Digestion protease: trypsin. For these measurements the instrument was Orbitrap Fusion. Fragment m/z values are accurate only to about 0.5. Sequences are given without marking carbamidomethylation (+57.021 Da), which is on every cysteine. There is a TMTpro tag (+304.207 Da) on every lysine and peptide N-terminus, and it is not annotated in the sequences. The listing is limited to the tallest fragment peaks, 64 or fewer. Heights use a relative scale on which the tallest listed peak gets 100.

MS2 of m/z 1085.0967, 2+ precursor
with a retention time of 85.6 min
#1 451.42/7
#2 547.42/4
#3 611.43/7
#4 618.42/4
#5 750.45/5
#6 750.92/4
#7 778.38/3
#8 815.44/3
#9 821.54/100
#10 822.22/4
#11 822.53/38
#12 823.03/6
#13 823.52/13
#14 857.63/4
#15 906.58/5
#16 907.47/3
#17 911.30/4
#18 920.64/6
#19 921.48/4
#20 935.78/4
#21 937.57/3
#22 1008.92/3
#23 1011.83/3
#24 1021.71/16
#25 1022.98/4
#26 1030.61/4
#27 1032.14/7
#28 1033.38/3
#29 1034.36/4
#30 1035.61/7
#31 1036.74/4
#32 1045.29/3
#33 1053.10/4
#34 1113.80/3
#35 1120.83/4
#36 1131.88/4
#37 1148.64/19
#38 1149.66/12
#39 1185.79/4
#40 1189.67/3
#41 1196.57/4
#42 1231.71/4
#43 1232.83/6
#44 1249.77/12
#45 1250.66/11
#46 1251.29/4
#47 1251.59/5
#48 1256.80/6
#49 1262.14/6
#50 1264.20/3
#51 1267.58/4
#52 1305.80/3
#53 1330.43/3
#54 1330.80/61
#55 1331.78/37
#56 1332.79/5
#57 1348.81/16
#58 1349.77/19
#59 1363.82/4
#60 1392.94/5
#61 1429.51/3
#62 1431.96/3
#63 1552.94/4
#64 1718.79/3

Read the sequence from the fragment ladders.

From precursor m/z 1085.0967 and charge 2+, the neutral mass comes to 2168.179 Da.

Reading the y ions from the C-terminus, with water plus a proton (19.018) as the start:
y1 451.42: +432.40 = K(+304.21)
y2 611.43: +160.01 = C(+57.02)
y4 821.54: +210.11 = a mass that would fit L/I + P
y5 920.64: +99.10 = V
y6 1021.71: +101.07 = T
Spacing between the final y ion and MH+: 1147.48 = an unassigned stretch

b series, reading in from the N-terminus, initial value a proton (1.007):
b2 547.42: +546.41 = a mass that would fit E + L/I, or N + Q, after taking off the terminal +304.21
b3 618.42: +71.00 = A
b4 778.38: +159.96 = C(+57.02)
b5 906.58: +128.20 = Q
b6 1035.61: +129.03 = E
b7 1148.64: +113.03 = L/I
b8 1249.77: +101.13 = T
b9 1348.81: +99.04 = V

These singly charged ions give only part of the sequence: <gap 546.41>ACQELTV<gap 210.11>CK. Read L as L or I.

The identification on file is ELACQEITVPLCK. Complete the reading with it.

546.41: [TMTpro]-EL, 546.334 by calculation
210.11: PL, 210.137 by calculation
Its calculated mass is 2168.183 Da, and the precursor gives 2168.179.

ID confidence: very high
Identified fragments: 451.42 = y1, 611.43 = y2, 821.54 = y4, 920.64 = y5, 1021.71 = y6, 547.42 = b2, 618.42 = b3, 778.38 = b4, 906.58 = b5, 1035.61 = b6, 1148.64 = b7, 1249.77 = b8, 1348.81 = b9, 1231.71 = b8-H2O, 1330.80 = b9-H2O, 750.45 = a4, 907.47 = b5 iso1, 921.48 = y5 iso1, 1036.74 = b6 iso1, 1149.66 = b7 iso1, 1250.66 = b8 iso1, 1331.78 = b9-H2O iso1